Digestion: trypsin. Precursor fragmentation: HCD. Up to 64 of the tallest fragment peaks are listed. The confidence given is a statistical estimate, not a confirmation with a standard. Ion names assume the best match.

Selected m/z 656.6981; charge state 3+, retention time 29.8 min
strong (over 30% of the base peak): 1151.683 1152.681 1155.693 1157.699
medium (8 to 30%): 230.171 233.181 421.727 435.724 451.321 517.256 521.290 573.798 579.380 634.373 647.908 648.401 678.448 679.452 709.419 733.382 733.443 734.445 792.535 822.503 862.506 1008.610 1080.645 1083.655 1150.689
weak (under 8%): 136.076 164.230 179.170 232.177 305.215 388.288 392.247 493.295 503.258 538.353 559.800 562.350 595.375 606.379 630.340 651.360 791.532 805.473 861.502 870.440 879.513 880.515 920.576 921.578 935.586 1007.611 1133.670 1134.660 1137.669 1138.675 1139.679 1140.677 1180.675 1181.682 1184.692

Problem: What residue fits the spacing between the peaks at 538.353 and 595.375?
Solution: With a residue mass of 57.021, glycine (G) matches the gap of 57.022.

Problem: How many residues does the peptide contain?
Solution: 12 residues in total.

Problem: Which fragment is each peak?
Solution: 451.32 (y1 +K(+304.21)), 538.35 (y2 +S), 595.38 (y3 +G), 709.42 (y4 +N), 822.50 (y5 +L), 935.59 (y6 +I), 733.38 (b4), 870.44 (b5 +H), 435.72 (b5++), 517.26 (b6++ +Y), 573.80 (b7++ +I), 630.34 (b8++ +L), 805.47 (y5-NH3), 1080.65 (y7-H2O), 136.08 (immonium Y), 305.22 (cleaved tag)

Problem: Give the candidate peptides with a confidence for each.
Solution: (+304.21)-QQGDHYILNGSK(+304.21)
Confidence in the match: confident

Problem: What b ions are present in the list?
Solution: b4, b5, b6, b7 and b8.